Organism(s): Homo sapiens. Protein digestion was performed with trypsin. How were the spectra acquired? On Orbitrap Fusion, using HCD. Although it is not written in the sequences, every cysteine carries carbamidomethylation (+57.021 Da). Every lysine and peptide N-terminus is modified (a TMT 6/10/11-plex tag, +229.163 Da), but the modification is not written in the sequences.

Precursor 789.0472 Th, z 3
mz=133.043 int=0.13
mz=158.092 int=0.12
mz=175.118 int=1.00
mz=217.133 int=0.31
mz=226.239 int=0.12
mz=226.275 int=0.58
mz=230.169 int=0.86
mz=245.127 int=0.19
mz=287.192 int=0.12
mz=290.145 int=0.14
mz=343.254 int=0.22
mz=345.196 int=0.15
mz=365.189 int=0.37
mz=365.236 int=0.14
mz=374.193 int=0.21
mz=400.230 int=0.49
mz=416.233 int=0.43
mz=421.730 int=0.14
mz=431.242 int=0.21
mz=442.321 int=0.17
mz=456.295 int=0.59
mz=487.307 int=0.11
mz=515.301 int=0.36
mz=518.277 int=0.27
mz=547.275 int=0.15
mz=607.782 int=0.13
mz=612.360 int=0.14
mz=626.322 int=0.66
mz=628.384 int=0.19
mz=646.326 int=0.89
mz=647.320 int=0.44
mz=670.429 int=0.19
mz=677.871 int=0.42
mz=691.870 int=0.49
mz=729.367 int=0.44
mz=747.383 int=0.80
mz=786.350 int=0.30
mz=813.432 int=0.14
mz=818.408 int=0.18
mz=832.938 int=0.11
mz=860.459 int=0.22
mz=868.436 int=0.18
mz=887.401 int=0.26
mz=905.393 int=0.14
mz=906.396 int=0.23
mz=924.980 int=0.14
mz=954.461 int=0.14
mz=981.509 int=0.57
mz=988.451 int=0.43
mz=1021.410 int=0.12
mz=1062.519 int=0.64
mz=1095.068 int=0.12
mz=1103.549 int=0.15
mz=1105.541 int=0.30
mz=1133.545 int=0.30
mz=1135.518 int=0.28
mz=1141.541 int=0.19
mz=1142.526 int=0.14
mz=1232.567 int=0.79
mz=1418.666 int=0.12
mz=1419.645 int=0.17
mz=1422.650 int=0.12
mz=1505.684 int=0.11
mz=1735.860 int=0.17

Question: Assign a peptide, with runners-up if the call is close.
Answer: SNSQTLSDAPFTTCPEGPAR
Est. probability: 99%
Also possible: none

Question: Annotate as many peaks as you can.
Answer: 175.118 is y1 | 646.326 is b4 | 230.169 is tag ion | 747.383 is b5 | 1232.567 is y11 | 626.322 is y6 | 1062.519 is b8 | 400.230 is y4 | 729.367 is b5-H2O | 988.451 is y9 | 217.133 is PF-CO internal | 1133.545 is b9 | 786.350 is y7 | 1135.518 is y10 | 518.277 is b3 | 887.401 is y8 | 860.459 is b6 | 431.242 is b2 | 245.127 is PF internal | 133.043 is imm(C(cam)) | 607.782 is y11-H2O++ | 158.092 is y1-NH3 | 1505.684 is y14

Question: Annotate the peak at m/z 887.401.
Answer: m/z 887.401 corresponds to y8, i.e. the last 8 residues (TCPEGPAR), charge 1+.

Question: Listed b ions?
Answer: b2, b3, b4, b5, b6, b8 and b9.

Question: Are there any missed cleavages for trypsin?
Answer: None present.